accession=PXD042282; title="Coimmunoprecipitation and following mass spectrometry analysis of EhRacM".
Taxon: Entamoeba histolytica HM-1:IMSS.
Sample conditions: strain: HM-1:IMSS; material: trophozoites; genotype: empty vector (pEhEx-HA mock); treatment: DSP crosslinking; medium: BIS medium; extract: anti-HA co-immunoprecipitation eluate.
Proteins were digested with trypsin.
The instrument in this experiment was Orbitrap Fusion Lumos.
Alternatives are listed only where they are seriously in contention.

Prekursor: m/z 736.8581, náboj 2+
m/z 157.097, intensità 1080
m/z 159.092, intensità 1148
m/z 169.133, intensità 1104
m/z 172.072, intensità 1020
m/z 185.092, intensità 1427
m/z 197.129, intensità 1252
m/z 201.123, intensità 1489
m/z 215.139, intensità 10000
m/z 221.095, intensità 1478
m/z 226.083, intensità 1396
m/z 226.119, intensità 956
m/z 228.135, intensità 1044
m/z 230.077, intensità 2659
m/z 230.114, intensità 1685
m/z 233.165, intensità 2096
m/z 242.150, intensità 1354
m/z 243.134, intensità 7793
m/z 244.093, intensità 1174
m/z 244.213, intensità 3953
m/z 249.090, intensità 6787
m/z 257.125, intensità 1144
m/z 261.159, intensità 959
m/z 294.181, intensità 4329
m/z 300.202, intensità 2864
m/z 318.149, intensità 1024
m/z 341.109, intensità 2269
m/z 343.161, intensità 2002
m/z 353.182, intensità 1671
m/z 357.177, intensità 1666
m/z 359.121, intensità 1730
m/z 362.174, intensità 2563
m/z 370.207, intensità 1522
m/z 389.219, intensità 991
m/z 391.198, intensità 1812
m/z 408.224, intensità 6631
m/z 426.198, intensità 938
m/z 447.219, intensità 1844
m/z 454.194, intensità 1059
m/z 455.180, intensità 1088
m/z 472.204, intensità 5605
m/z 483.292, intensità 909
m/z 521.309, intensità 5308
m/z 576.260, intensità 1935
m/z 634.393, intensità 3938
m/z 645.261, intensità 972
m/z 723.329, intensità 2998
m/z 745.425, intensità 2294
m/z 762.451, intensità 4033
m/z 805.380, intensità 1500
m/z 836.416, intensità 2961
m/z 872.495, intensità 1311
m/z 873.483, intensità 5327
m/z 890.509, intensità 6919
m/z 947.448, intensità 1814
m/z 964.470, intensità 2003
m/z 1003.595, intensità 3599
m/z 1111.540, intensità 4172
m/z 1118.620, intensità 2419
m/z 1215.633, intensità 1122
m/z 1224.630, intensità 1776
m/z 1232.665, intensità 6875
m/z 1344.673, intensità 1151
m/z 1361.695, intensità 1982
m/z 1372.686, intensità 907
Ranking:
  M[Oxidation]TLFQLFENGEK (0.99)
Modifications: oxidation on M1; Calculated monoisotopic mass: 1471.7017 Da; Bonds covered: 7 of 11; Neutral mass: 1471.702 Da; Order not shown by the fragments: M1-T2, N9-K12
Annotated peaks:
| m/z | ion |
|---|---|
| 249.09 | b2 |
| 1111.54 | y9 |
| 723.33 | y6 |
| 836.42 | y7 |
| 362.17 | b3 |
| 964.47 | y8 |
| 576.26 | y5 |
| 447.22 | y4 |
| 947.45 | y8-NH3 |
| 1224.63 | y10 |
| 221.10 | a2 |
| 185.09 | b2-CH4SO |